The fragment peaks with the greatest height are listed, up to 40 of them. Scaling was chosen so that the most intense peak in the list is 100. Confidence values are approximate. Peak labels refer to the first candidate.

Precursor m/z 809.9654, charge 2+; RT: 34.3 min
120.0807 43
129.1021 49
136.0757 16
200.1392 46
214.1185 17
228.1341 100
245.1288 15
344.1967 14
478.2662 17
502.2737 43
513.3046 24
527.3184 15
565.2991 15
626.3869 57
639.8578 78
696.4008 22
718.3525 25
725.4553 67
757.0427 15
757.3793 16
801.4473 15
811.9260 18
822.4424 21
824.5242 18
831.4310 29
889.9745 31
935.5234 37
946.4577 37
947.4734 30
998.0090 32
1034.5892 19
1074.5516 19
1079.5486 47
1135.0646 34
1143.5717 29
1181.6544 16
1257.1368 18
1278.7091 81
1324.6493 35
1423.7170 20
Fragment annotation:
478.2662,y4
565.2991,y5 +S
822.4424,y7 +EK
935.5234,y8 +I
1034.5892,y9 +V
1181.6544,y10 +F
1278.7091,y11 +P
639.8578,y11²⁺
696.4008,y12²⁺ +L
228.1341,b2 +LN
129.1021,y1-H2O
200.1392,a2
801.4473,p-NH3²⁺
245.1288,int(PF)
344.1967,int(PFV)
120.0807,Imm-F
136.0757,Imm-Y
Peptide: LNLPFVIEKSPYAK - 99%
Modifications: none; Precursor error: +2.0 ppm; Bond coverage: 8 of 13; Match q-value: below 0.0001
Further peaks fit a co-eluting peptide: VLKDAVVVSSGDDFVNIQYTDGVAKVSYKDLTDAQQR (5+, m/z 809.62): y4 502.2737, b5 527.3184, b6 626.3869, y6 718.3525, b7 725.4553, b8 824.5242, y7 831.4310, y8 946.4577, y9 1074.5516, y11 1324.6493, y12 1423.7170

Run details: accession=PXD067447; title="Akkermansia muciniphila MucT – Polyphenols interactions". Biological source: Akkermansia muciniphila ATCC BAA-835. Conditions of this sample: strain: MucT (ATCC BAA-835); material: cells; medium: basal medium; treatment: vehicle control; time: 12 h. The protease here was trypsin. Acquisition details: instrument Orbitrap Exploris 480, fragmentation HCD.